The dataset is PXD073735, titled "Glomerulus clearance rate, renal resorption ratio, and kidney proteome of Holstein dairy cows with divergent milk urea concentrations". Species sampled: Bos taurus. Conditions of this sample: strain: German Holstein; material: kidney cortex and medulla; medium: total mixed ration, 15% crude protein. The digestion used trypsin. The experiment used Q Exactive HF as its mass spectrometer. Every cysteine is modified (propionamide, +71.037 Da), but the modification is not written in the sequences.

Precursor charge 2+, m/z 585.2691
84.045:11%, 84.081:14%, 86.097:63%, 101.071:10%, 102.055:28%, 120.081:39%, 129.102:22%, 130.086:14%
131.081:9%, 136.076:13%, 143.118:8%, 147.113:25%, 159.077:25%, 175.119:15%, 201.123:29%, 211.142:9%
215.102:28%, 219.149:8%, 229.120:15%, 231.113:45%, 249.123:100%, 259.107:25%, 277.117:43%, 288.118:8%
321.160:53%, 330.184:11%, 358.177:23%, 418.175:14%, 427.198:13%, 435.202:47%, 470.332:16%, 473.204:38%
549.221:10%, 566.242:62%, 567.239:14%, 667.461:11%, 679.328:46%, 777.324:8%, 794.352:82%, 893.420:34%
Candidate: EFVDLMNCK (prob. 0.99)
Calculated monoisotopic mass: 1168.5257 Da
Mass error: -1.7 ppm
Cleavages seen: 7 of 8
Residues whose order the peaks leave open: E1-F2
Fragment annotation:
84.045:11% [E-H2O immonium], 84.081:14% [K-NH3 immonium], 86.097:63% [L/I immonium], 101.071:10% [?], 102.055:28% [a1], 120.081:39% [F immonium], 129.102:22% [y1-H2O], 130.086:14% [y1-NH3]
131.081:9% [?], 136.076:13% [?], 143.118:8% [?], 147.113:25% [y1], 159.077:25% [?], 175.119:15% [?], 201.123:29% [internal-DL-CO], 211.142:9% [?]
215.102:28% [internal-VD], 219.149:8% [?], 229.120:15% [internal-DL], 231.113:45% [?], 249.123:100% [a2], 259.107:25% [b2-H2O], 277.117:43% [b2], 288.118:8% [?]
321.160:53% [y2], 330.184:11% [?], 358.177:23% [b3-H2O], 418.175:14% [y3-NH3], 427.198:13% [?], 435.202:47% [y3], 470.332:16% [?], 473.204:38% [b4-H2O]
549.221:10% [y4-NH3], 566.242:62% [y4], 567.239:14% [?], 667.461:11% [?], 679.328:46% [y5], 777.324:8% [y6-NH3], 794.352:82% [y6], 893.420:34% [y7]